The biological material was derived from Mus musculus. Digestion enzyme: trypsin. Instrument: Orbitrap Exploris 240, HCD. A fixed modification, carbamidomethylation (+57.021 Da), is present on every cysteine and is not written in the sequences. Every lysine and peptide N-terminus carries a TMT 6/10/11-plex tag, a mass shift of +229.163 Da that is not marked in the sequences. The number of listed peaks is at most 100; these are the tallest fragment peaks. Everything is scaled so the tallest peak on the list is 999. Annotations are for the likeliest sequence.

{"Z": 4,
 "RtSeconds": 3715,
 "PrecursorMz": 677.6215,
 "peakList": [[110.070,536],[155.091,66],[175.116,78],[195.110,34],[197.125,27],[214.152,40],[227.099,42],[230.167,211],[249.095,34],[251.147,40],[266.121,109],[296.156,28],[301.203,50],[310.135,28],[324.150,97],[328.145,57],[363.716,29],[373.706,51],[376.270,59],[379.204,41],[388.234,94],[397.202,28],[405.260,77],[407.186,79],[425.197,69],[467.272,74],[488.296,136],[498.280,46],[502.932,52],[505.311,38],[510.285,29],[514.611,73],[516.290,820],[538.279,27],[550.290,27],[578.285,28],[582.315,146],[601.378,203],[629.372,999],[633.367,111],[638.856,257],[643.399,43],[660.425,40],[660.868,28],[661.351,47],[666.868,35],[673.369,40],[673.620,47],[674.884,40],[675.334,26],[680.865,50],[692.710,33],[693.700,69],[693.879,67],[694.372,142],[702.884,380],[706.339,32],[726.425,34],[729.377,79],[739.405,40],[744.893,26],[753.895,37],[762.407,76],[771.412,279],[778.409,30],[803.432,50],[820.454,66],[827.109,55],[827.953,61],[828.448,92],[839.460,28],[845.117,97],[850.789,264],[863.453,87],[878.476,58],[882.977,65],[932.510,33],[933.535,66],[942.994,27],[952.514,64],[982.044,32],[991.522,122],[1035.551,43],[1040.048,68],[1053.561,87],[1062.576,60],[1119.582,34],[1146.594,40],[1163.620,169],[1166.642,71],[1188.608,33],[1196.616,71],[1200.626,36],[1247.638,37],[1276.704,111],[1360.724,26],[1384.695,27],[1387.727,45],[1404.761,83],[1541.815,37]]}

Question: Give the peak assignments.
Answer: 629.372: b4 | 516.290: b3 | 110.070: immonium H | 702.884: y10 2+ | 771.412: y11 2+ | 638.856: y9 2+ | 230.167: intact tag | 601.378: a4 | 1163.620: y8 | 582.315: y8 2+ | 694.372: y10-NH3 2+ | 488.296: a3 | 991.522: y15 2+ | 1276.704: y9 | 266.121: int. HQ | 324.150: int. PPE | 845.117: b19 3+ | 388.234: b2 | 828.448: y12 2+ isotope | 1053.561: b8 | 1404.761: y10 | 175.116: y1 | 762.407: y11-H2O 2+ | 467.272: y6 2+ | 514.611: y11 3+ | 1166.642: b9 | 425.197: int. PPET | 693.700: y16 3+ | 1040.048: y16 2+ | 693.879: y10-H2O 2+ | 933.535: y6 | 820.454: y5 | 952.514: b7 | 827.953: y12 2+ | 1062.576: y7 | 878.476: y13 2+ | 328.145: int. PET | 301.203: b1 | 803.432: y5-NH3 | 661.351: y15 3+ | 673.620: precursor-NH3 4+ isotope | 498.280: b3-H2O | 1387.727: y10-NH3 | 1035.551: b8-H2O | 643.399: y4-NH3 | 227.099: int. PE | 379.204: int. LHQ | 673.369: precursor-NH3 4+ | 1146.594: y8-NH3 | 660.425: y4 | 251.147: int. LH | 1541.815: y11 | 726.425: b5 | 195.110: int. PP | 706.339: int. PETLHQ | 310.135: int. PET-H2O | 578.285: int. PETLH | 942.994: y14 2+ | 538.279: int. PPETL | 675.334: int. PPETLH

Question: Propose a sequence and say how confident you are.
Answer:
- ASQLPPETLHQITELCGAKR [99%]

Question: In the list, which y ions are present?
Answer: y1, y4, y5, y6, y7, y8, y9, y10, y11, y12, y13, y14, y15 and y16.

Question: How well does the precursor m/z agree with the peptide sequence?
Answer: By calculation the m/z is 677.6296, which means an error of -11.9 ppm.